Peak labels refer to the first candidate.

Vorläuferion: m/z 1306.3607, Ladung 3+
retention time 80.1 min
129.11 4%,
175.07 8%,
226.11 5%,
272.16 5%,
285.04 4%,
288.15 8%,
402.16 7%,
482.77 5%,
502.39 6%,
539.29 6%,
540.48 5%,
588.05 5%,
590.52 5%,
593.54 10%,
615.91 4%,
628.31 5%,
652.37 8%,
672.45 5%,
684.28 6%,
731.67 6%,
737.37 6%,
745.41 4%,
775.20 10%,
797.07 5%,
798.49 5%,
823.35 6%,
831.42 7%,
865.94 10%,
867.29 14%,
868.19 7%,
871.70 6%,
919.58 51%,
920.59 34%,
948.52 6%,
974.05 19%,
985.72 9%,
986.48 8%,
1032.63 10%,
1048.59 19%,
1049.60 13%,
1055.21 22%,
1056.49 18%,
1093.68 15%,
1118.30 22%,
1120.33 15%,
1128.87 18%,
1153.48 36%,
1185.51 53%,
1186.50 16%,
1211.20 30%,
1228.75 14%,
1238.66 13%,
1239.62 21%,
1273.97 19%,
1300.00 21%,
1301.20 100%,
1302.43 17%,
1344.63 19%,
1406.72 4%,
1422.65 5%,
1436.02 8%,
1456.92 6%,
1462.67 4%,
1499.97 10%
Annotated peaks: 175.07 -> y1 +R; 402.16 -> y3 +NL; 539.29 -> y4 +H; 652.37 -> y5 +L; 919.58 -> y8 +PAV; 1048.59 -> y9 +E; 1185.51 -> y10 +H; 593.54 -> y10²⁺; 731.67 -> y12²⁺ +YL; 775.20 -> y13²⁺ +S; 831.42 -> y14²⁺ +L; 867.29 -> y15²⁺ +A; 974.05 -> y17²⁺ +LT; 1153.48 -> y20²⁺ +END; 1344.63 -> y24²⁺; 615.91 -> b11²⁺; 672.45 -> b12²⁺ +I; 1456.92 -> b13 +L; 871.70 -> b16²⁺ +VGE; 1128.87 -> b21²⁺; 1228.75 -> b23²⁺ +LS; 1499.97 -> b27²⁺; 1032.63 -> b28³⁺ +P; 1056.49 -> b29³⁺ +A; 1301.20 -> b24-H2O²⁺; 920.59 -> y8+i; 1049.60 -> y9+i; 1186.50 -> y10+i
Ranked matches:
#1 TGELPHLRNPDILVGENDLTALSYLHEPAVLHNLR: 98%
Modifications: none; Elemental formula: C174H278N50O53; Precursor error: +0.2 ppm; Share of listed intensity explained: 60%; Protein's organism: Mus musculus; Neutral mass: 3916.060 Da; Order taken from the database: T1-D11, V14-G15, N17-D18, L19-T20, Y24-L25, N33-L34

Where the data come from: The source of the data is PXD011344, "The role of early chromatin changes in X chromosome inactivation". Origin (species): Mus musculus. Recorded for this sample: strain: TX1072 female embryonic stem cell line or derived clone; material: embryonic stem cell nuclear extract; extract: anti-FLAG immunoprecipitation, on-bead digest. enzyme=trypsin. Acquired on Orbitrap Fusion with HCD. Low-resolution MS/MS; allow 0.5 m/z on fragment masses.